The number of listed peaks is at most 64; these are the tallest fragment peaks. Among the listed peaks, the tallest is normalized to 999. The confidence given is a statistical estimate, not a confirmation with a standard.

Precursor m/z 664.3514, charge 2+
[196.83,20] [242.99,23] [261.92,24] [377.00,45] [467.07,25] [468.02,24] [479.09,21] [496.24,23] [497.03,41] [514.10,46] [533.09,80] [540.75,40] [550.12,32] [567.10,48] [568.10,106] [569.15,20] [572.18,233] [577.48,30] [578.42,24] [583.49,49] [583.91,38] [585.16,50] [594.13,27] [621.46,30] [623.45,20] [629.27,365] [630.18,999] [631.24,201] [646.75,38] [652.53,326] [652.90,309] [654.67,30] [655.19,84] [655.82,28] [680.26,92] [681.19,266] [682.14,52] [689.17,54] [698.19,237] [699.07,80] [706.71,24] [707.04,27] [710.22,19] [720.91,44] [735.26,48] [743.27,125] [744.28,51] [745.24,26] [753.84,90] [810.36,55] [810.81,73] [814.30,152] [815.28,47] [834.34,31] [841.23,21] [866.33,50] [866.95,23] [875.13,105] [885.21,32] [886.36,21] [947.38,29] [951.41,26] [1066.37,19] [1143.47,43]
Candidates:
#1 ALSGNAAIPGVDSR, 0.99
Mods: none | Elemental formula: C55H94N18O20 | Calculated monoisotopic mass: 1326.6892 Da | Error: -0.7 ppm | Bonds covered: 8 of 13 | Specificity: one end was not made by the enzyme | Stretches of unproven order: S3-A6, G10-V11, S13-R14
Fragment ions:
261.92	y2
377.00	y3
496.24	b6-H2O
497.03	b6-NH3
514.10	b6
533.09	y5
567.10	b7-H2O
568.10	b7-NH3
569.15	b7-NH3 M+1
572.18	y12++
585.16	b7
629.27	y13++
630.18	y6
631.24	y6 M+1
655.19	precursor-H2O++
680.26	b8-H2O
681.19	b8-NH3
682.14	b8-NH3 M+1
698.19	b8
699.07	b8 M+1
743.27	y7
744.28	y7 M+1
814.30	y8
815.28	y8 M+1
834.34	b10-H2O
951.41	b11
1066.37	b12
1143.47	y12

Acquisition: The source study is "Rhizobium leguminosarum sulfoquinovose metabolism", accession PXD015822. Species: Rhizobium cf. leguminosarum. The sample: material: whole cell lysate; treatment: sulfoquinovose. Digested with trypsin. The measurements used LTQ Orbitrap Elite as the mass spectrometer and CID for fragmentation. Fragment m/z values are accurate only to about 0.5.